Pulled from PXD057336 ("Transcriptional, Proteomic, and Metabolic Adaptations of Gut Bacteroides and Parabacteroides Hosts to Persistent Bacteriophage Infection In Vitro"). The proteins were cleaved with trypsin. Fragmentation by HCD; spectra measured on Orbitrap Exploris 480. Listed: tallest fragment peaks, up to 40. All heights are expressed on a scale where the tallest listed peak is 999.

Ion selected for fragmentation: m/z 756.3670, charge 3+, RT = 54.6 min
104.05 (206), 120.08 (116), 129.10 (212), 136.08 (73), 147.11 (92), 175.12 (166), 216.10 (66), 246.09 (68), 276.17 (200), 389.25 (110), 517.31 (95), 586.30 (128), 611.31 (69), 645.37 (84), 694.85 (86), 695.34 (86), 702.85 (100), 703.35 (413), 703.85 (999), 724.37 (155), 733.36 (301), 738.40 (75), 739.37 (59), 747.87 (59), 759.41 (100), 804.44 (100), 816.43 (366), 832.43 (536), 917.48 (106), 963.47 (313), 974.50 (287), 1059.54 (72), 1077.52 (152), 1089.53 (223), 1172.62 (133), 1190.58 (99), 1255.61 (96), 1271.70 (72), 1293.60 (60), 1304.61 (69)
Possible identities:
- SNREVFVMNTDGTGNQQITR (99%)
Mods: none
Monoisotopic mass: 2266.0760 Da
Precursor mass error: +1.4 ppm
Intensity explained: 57%
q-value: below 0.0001
Measured neutral mass: 2266.079 Da
Residues whose order the peaks leave open: S1-V5
Peaks accounted for:
m/z 832.43: b(7)+
m/z 816.43: y(7)+
m/z 963.47: b(8)+
m/z 733.36: b(6)+
m/z 974.50: y(9)+
m/z 1089.53: y(10)+
m/z 104.05: imm. M
m/z 276.17: y(2)+
m/z 175.12: y(1)+
m/z 1077.52: b(9)+
m/z 586.30: b(5)+
m/z 120.08: imm. F
m/z 389.25: y(3)+
m/z 917.48: y(8)+
m/z 804.44: a(7)+
m/z 759.41: y(6)+
m/z 1190.58: y(11)+
m/z 517.31: y(4)+
m/z 645.37: y(5)+
m/z 1304.61: y(12)+
m/z 246.09: int MN
m/z 216.10: int NT